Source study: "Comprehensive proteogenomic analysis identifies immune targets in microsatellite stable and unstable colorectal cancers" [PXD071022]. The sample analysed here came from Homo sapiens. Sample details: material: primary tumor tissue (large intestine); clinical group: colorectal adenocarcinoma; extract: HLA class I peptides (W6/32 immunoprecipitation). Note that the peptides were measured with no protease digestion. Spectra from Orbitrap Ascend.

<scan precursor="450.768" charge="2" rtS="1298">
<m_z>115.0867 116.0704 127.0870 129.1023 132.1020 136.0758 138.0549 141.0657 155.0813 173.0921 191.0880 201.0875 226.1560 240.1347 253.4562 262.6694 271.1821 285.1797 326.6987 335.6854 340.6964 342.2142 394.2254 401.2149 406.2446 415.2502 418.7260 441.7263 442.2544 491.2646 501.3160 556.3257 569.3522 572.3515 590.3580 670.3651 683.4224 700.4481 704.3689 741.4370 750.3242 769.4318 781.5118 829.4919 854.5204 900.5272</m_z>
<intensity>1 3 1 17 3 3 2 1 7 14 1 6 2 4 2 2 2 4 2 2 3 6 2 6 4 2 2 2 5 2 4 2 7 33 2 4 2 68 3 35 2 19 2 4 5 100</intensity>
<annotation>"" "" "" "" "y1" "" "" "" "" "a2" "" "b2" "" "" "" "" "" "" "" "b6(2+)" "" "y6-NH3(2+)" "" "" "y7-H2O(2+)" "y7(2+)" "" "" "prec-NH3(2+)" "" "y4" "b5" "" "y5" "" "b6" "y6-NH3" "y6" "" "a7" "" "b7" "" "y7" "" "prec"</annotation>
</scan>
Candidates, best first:
  AEKARNVL: 99%
PTMs: none | Formula: C38H69N13O12 | Cleavages seen: 7 of 7 | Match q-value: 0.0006 | Order not shown by the fragments: none